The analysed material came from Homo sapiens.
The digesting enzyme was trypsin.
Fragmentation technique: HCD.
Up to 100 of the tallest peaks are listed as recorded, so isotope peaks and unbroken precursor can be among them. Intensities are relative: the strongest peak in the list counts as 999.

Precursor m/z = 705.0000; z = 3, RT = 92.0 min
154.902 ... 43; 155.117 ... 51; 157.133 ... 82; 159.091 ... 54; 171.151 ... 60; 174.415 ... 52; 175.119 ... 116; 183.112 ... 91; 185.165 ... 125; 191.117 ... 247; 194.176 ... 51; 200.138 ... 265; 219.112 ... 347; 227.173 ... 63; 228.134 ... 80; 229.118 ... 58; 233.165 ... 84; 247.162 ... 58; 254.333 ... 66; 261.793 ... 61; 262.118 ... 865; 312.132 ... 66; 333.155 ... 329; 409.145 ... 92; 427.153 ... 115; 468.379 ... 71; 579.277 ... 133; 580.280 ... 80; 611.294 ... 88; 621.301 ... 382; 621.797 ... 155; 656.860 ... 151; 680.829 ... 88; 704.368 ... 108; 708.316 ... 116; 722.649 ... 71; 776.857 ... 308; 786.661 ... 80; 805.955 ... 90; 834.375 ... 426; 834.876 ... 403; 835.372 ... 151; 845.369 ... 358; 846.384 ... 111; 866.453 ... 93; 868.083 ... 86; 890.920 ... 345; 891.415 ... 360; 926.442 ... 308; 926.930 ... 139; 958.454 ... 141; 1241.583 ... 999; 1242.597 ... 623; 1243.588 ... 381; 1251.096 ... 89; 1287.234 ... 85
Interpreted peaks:
175.12	y1
579.28	y4
708.32	y5
845.37	y6
958.45	y7
1241.58	y9
621.30	y9(2+)
776.86	y12(2+)
834.38	y13(2+)
890.92	y14(2+)
926.44	y15(2+)
262.12	b2
333.16	b3
680.83	y10-H2O(2+)
191.12	int(FA-CO)
219.11	int(FA)
229.12	int(ID)
312.13	int(SSH)
427.15	int(DSSH)
159.09	immonium W
580.28	y4 iso1
621.80	y9(2+) iso1
834.88	y13(2+) iso1
835.37	y13(2+) iso2
891.42	y14(2+) iso1
Sequence: [Carbamyl]-AFAIDSSHPWLHEC[Carbamidomethyl]MIR
Est. probability: 0.90
Modifications: carbamylation on the N-terminus and carbamidomethylation on C14
Elemental formula: C93H137N27O26S2
Calculated monoisotopic mass: 2111.9670 Da
Intensity explained: 66%
Bond coverage: 10 of 16
Measured neutral mass: 2111.978 Da